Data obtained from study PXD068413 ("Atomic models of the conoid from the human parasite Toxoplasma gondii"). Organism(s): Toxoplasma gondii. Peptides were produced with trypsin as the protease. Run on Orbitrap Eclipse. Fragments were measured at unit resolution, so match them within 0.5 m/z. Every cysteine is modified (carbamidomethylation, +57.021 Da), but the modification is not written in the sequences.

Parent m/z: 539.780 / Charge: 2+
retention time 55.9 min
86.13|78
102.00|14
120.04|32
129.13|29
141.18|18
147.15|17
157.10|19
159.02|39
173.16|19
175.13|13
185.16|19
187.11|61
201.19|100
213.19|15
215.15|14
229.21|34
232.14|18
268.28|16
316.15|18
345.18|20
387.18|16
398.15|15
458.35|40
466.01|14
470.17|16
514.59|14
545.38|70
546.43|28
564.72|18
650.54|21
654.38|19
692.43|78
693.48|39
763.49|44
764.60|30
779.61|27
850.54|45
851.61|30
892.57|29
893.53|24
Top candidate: GEEAFSIIGR
Confidence: very strong
Mods: none
Formula: C47H75N13O16
Source protein: Serine-rich adhesin platelets domain-containing (TGME49_310970, S8EYB9)
Species: Toxoplasma gondii
Measured neutral mass: 1077.545 Da
Interpreted peaks: L/I immonium (86.13), F immonium (120.04), y1-H2O (157.10), a2 (159.02), y1 (175.13), b2 (187.11), y2-NH3 (215.15), y2 (232.14), b3 (316.15), y3 (345.18), b4 (387.18), y4 (458.35), y5 (545.38), y5 iso1 (546.43), y6 (692.43), y6 iso1 (693.48), y7 (763.49), y8 (892.57)